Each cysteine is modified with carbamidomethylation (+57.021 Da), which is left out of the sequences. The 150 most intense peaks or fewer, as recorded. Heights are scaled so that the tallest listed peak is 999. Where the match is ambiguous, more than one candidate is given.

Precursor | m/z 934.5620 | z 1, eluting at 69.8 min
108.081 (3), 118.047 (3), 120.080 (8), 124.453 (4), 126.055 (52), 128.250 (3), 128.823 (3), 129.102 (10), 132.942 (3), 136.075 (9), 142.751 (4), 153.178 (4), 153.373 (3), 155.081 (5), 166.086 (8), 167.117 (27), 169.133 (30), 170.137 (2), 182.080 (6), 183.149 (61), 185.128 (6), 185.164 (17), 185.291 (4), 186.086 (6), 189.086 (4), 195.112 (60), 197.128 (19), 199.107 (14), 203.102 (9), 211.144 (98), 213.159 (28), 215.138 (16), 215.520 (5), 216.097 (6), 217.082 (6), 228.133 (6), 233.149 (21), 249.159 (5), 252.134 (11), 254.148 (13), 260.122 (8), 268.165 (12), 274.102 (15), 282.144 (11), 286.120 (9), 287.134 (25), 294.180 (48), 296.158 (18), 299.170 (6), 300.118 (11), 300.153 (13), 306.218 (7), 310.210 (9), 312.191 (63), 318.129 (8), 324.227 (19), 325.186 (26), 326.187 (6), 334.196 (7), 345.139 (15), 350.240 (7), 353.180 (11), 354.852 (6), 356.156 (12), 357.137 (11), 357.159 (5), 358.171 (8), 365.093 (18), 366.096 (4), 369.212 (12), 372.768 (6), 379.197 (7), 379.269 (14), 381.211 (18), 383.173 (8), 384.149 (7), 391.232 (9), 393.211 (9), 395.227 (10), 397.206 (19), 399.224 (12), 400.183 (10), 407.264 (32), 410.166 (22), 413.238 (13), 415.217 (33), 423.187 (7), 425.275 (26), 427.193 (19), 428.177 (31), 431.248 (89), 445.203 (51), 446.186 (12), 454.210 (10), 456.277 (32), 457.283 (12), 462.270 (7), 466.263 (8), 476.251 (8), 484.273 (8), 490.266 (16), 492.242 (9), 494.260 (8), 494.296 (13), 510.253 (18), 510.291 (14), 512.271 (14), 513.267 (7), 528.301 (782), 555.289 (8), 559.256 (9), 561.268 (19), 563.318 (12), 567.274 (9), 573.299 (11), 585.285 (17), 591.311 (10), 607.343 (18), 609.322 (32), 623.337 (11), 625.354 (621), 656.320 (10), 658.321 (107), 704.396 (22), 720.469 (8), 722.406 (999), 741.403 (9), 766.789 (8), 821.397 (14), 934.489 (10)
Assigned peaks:
y7	722.406
y5	528.301
y6	625.354
int LP	211.144
y4	431.248
int LP-CO	183.149
int PP	195.112
b4	407.264
b2	213.159
int PP-CO	167.117
y7-H2O	704.396
y2	233.149
int PPTT	397.206
y6-H2O	607.343
int PPT	296.158
a2	185.164
y2-H2O	215.138
int PPPPT	490.266
a4	379.269
y5-H2O	510.291
int PT	199.107
int PTT	300.153
y4-H2O	413.238
int PTT-H2O	282.144
int PPPPTT	591.311
int PPPT	393.211
b3	310.210
int TT	203.102
int PPPTT	494.260
y3	334.196
Assignment: VLPPPPTTL
Certainty: confident
Other contenders: -
Mods: none
Precursor mass error: +1.3 ppm
Backbone bonds with an ion: 6 of 8
Protein: Protein transport protein Sec24D (SEC24D, O94855)
Residues whose order the peaks leave open: V1-L2, T8-L9

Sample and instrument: The sample: organism: Homo sapiens infected with Mycobacterium bovis BCG; strain: THP-1; material: macrophage-like cells (PMA-differentiated); treatment: infection with BCG-GFP; extract: HLA class I-bound peptides (W6/32 immunoprecipitation); fraction: pooled odd HPLC fractions. Was there a digestion step? No, the peptides were measured without protease treatment. The instrument used was Orbitrap Fusion Lumos.